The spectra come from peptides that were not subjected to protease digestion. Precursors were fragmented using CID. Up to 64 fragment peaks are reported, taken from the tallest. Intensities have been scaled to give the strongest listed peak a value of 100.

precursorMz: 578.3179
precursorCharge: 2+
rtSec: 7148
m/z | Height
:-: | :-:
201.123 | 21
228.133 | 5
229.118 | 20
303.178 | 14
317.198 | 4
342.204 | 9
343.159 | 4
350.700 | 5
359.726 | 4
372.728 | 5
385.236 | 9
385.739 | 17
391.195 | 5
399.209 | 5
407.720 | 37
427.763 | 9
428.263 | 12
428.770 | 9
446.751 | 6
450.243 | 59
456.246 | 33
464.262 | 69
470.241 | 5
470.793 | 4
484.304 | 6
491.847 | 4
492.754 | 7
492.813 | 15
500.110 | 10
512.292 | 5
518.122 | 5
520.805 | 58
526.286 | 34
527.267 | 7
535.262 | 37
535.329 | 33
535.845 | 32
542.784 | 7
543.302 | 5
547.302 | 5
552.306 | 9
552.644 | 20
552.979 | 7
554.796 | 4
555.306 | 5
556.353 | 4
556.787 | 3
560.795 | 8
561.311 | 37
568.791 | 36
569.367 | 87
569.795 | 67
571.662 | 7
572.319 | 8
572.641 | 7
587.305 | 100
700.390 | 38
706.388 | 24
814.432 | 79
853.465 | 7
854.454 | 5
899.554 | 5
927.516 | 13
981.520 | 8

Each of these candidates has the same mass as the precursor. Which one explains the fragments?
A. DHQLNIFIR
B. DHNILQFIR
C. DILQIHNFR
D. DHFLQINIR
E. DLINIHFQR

DLINIHFQR, option E.

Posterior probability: 0.99
Peaks accounted for: a2 at 201.123; internal IN at 228.133; b2 at 229.118; y2 at 303.178; b3 at 342.204; y5²⁺ at 350.700; y6-NH3²⁺ at 399.209; y6²⁺ at 407.720; y3 at 450.243; b4 at 456.246; y7²⁺ at 464.262; y8-NH3²⁺ at 512.292; y8²⁺ at 520.805; b5-NH3 at 552.306; y4 at 587.305; y5 at 700.390; b6 at 706.388; y6 at 814.432; b7 at 853.465; y7 at 927.516; b8 at 981.520